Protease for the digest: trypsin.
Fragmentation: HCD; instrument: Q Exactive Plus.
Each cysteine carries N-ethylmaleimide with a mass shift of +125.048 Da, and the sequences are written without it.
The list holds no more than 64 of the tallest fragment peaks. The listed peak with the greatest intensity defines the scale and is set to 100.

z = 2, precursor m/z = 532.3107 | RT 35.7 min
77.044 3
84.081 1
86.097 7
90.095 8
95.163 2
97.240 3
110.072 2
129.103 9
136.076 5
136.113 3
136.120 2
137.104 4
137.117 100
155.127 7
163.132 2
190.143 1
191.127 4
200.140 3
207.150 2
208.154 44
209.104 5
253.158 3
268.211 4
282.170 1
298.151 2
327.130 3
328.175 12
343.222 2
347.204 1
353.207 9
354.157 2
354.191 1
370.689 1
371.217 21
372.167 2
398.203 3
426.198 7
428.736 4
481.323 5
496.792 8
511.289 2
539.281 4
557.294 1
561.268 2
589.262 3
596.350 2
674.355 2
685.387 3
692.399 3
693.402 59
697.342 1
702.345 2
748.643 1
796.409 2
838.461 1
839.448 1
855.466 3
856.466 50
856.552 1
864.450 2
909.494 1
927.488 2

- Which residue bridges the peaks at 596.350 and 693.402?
  Gap: 97.052 | Match: proline (P) | Residue mass: 97.053

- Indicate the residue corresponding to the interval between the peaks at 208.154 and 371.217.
  A residue mass of 163.063, that of tyrosine (Y), matches the observed gap of 163.063.

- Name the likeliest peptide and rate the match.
  AK[Label:13C(6)15N(2)]YPDNVLK[Label:13C(6)15N(2)] (0.99)

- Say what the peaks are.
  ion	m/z
immonium L/I	86.097
immonium Y	136.076
y1-18	137.117
y1	155.127
b2-18	190.143
b2-17	191.127
b2	208.154
y2	268.211
internal PDN	327.130
a3	343.222
y6^2	347.204
b3-18	353.207
b3-17	354.191
b3	371.217
internal PDNV	426.198
y7^2	428.736
y4	481.323
y8^2	496.792
internal PDNVL	539.281
y5	596.350
y6	693.402
b6	697.342
b7	796.409
y7-18	838.461
y7-17	839.448
y7	856.466
b8	909.494

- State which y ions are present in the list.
  y1, y2, y4, y5, y6, y7 and y8.

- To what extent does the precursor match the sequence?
  The m/z calculates to 532.3095, so the error is +2.3 ppm.

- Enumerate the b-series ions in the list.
  b2, b3, b6, b7 and b8.